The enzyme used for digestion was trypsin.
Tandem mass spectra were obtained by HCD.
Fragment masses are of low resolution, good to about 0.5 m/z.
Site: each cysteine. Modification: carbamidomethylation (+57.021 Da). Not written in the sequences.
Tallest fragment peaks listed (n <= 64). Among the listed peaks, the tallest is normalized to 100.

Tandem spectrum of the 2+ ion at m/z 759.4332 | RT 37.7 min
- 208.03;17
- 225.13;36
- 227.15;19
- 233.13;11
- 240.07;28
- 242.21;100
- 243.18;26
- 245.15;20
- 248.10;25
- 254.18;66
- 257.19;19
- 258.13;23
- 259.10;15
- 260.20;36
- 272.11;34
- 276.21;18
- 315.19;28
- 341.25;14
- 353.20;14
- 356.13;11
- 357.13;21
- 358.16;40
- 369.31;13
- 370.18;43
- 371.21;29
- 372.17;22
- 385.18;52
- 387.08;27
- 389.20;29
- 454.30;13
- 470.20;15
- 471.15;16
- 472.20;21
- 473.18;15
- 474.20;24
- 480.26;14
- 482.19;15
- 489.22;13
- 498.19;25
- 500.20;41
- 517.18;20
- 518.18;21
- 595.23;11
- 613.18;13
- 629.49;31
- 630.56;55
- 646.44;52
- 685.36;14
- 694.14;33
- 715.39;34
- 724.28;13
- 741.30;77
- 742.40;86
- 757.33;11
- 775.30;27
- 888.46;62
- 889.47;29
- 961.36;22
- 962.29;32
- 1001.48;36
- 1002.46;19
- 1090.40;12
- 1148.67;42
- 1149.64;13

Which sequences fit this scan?
LQQFILEKEELK (99%)

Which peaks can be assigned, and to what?
260.20 y_2
389.20 y_3
518.18 y_4
646.44 y_5
775.30 y_6
888.46 y_7
1001.48 y_8
1148.67 y_9
370.18 b_3
517.18 b_4
225.13 b_2-17
353.20 b_3-17
489.22 a_4
242.21 b_2 or y_2-18
889.47 y_7 13C
1002.46 y_8 13C
1149.64 y_9 13C

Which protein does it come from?
Oligopeptidase PepF (pepF, O31605), residues 190 to 201.